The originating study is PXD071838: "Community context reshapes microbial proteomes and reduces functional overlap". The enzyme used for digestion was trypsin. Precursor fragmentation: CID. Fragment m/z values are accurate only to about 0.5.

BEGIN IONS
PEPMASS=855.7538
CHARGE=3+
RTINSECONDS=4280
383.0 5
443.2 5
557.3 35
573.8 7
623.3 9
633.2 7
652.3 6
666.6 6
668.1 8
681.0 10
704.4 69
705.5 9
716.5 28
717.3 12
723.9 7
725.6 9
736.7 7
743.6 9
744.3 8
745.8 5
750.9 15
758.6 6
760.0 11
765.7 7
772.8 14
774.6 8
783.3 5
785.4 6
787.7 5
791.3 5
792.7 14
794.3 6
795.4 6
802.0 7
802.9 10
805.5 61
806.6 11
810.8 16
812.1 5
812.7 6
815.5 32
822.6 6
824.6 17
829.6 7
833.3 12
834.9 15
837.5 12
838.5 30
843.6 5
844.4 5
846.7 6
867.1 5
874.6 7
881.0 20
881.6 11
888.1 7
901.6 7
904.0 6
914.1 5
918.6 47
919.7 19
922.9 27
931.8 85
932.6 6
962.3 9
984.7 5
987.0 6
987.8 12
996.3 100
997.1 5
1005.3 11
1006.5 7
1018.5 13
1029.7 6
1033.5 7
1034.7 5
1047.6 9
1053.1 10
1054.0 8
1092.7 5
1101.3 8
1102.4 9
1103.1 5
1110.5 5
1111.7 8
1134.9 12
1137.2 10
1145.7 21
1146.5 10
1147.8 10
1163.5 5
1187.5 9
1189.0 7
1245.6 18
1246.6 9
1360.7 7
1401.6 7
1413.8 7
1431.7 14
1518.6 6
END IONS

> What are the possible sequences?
{"SGAQVGGGEFQQVDASELTFPLAEK": "99%"}

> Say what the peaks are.
557.3 (y5 or b7); 573.8 (b12²⁺); 623.3 (b13²⁺); 681.0 (b14²⁺); 704.4 (y6); 705.5 (y6 M+1); 716.5 (b15²⁺); 750.9 (b16-H2O²⁺); 760.0 (b16²⁺); 774.6 (y14²⁺); 805.5 (y7); 806.6 (y7 M+1); 815.5 (b17-H2O²⁺); 824.6 (b17²⁺); 838.5 (y15²⁺); 881.0 (b18²⁺); 901.6 (y8-NH3); 918.6 (y8); 919.7 (y8 M+1); 931.8 (b19²⁺); 996.3 (b20-H2O²⁺ or y18-H2O²⁺); 1005.3 (y18²⁺ or b20²⁺); 1018.5 (b11); 1033.5 (y19²⁺); 1047.6 (y9); 1111.7 (y21²⁺); 1145.7 (b23²⁺); 1245.6 (b13); 1246.6 (b13 M+1); 1360.7 (b14); 1431.7 (b15)

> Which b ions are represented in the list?
b11, b12, b13, b14, b15, b16, b17, b18, b19 and b23.

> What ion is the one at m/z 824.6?
m/z 824.6 is identified as b17²⁺, representing the first 17 residues (SGAQVGGGEFQQVDASE), charge 2+.